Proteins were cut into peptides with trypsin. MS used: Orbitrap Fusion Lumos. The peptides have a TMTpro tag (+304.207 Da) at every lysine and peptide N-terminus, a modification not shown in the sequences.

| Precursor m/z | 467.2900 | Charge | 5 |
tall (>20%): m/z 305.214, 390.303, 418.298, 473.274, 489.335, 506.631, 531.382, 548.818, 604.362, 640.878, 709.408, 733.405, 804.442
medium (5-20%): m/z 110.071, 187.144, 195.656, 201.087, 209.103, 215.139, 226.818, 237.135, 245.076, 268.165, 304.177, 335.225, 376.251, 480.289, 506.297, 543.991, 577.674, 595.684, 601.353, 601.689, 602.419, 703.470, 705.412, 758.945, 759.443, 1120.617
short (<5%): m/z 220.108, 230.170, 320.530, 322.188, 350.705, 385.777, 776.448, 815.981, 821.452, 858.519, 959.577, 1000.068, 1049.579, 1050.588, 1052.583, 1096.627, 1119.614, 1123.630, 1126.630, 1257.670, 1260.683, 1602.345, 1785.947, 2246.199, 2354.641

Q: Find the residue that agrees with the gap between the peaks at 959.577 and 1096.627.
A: Spacing 137.050 -> histidine (H), residue mass 137.059.

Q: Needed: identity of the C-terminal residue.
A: R = arginine.

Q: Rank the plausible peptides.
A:
1. ILATLVHALHTHNKR (prob. 99%)

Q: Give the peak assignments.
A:
ion	m/z
y4	858.519
y5	959.577
y5^2	480.289
y5^3	320.530
y6	1096.627
y6^2	548.818
y8^2	640.878
y9^2	709.408
y9^3	473.274
y10^2	758.945
y10^3	506.297
y11^3	543.991
y12^3	577.674
y13^3	601.353
b1	418.298
b2	531.382
b3	602.419
b4	703.470
a1	390.303
int TL-28	187.144
int HA	209.103
int TL	215.139
int VH	237.135
int HAL	322.188
Imm-H	110.071
whole tag	305.214
y10^3 13C	506.631
y13^3 13C	601.689
y10^2 13C	759.443

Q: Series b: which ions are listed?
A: b1, b2, b3 and b4.

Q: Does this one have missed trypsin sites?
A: Cleavage was missed after K14, for a total of 1.

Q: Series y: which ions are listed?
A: y4, y5, y6, y8, y9, y10, y11, y12 and y13.